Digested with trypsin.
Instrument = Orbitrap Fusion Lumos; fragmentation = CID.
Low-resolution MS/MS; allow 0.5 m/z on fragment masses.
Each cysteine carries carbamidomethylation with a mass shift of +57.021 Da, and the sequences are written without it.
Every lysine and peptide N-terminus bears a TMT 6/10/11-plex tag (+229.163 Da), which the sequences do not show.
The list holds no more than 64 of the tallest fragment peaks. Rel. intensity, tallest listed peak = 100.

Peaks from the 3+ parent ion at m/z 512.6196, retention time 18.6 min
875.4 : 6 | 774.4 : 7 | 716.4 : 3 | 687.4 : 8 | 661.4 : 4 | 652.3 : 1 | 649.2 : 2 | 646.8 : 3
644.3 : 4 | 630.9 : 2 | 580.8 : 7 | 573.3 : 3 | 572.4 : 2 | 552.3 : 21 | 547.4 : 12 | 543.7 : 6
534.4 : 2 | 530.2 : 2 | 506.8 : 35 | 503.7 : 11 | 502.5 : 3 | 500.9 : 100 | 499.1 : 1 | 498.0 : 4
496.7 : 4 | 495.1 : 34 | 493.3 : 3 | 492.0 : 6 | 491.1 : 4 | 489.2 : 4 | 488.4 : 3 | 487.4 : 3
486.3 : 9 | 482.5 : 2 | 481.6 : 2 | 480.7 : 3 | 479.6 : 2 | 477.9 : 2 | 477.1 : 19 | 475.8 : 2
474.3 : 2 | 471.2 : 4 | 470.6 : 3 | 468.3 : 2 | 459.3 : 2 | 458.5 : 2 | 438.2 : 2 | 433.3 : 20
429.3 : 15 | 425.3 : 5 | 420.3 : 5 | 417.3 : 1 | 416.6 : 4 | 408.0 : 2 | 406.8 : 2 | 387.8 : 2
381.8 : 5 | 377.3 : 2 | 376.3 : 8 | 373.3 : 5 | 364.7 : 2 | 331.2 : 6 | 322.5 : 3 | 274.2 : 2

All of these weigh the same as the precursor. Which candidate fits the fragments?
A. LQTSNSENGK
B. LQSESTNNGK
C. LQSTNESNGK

The answer is B.

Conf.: near certain
Peak assignments: y1 = 376.3, y1 M+1 = 377.3, y5++ = 381.8, b5++ = 387.8, y6++ = 425.3, b6-H2O++ = 429.3, y2 = 433.3, b2 = 471.2, b7-H2O++ = 486.3, b7++ = 495.1, p-H2O+++ = 506.8, y3 = 547.4, b8++ = 552.3, b9++ = 580.8, y4-NH3 = 644.3, y4 = 661.4, b4 = 687.4, b5 = 774.4, b6 = 875.4